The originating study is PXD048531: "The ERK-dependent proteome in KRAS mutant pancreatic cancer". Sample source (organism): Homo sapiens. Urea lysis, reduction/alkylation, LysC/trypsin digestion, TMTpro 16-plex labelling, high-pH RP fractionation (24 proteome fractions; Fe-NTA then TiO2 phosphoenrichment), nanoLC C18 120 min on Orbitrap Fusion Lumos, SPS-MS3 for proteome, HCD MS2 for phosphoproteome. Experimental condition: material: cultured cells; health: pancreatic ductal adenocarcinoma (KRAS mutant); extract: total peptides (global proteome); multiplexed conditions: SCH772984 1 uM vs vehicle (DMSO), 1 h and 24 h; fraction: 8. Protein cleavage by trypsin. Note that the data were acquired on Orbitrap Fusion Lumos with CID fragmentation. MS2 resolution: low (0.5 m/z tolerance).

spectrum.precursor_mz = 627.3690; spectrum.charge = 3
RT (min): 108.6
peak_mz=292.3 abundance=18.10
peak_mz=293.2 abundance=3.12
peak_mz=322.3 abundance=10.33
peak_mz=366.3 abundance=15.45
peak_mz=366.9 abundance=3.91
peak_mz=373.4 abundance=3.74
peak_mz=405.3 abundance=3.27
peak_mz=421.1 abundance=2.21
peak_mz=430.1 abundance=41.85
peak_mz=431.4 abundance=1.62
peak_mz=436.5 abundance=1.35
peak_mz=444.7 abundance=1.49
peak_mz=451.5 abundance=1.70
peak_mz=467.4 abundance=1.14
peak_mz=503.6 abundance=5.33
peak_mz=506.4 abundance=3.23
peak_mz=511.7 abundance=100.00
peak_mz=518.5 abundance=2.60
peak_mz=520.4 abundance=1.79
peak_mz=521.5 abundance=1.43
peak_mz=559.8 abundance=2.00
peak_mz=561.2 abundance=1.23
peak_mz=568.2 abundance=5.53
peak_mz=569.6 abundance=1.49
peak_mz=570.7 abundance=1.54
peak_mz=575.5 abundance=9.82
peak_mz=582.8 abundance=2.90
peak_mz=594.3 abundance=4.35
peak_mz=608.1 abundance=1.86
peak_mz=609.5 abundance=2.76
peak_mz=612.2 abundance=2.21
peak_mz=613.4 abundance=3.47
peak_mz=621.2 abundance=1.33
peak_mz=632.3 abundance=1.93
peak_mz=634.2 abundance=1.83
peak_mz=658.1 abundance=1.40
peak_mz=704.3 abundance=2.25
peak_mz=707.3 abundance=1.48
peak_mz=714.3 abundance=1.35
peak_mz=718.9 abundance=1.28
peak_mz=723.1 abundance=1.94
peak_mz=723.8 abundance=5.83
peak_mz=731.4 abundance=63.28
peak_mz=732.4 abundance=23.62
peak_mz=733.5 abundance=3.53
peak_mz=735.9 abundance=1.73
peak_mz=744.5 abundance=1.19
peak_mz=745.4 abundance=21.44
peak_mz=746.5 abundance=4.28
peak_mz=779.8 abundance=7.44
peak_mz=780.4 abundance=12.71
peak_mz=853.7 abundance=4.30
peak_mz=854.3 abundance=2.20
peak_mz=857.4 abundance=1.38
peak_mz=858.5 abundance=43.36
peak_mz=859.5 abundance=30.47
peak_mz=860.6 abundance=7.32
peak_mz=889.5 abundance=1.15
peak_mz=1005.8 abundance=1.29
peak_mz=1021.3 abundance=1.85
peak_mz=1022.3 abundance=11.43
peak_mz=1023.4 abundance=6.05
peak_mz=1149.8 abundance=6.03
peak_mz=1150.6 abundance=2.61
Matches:
1) [+304.2071]-VLDIIYQPQAIFR | very high
PTMs: a TMTpro tag on the N-terminus; Calculated mass: 1879.0892 Da; Explained intensity: 71%; Cleavages seen: 7 of 12; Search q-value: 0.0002; Species: Homo sapiens; Observed mass: 1879.085 Da
Ions assigned: 322.3 is y2 | 506.4 is y4 | 731.4 is y6 | 366.3 is y6++ | 430.1 is y7++ | 1022.3 is y8 | 568.2 is y9++ | 745.4 is b4 | 858.5 is b5 | 1149.8 is b7 | 575.5 is b7++ | 780.4 is b11++ | 853.7 is b12++ | 511.7 is y8++ or b6++ | 732.4 is y6 13C | 746.5 is b4 13C | 1023.4 is y8 13C | 1150.6 is b7 13C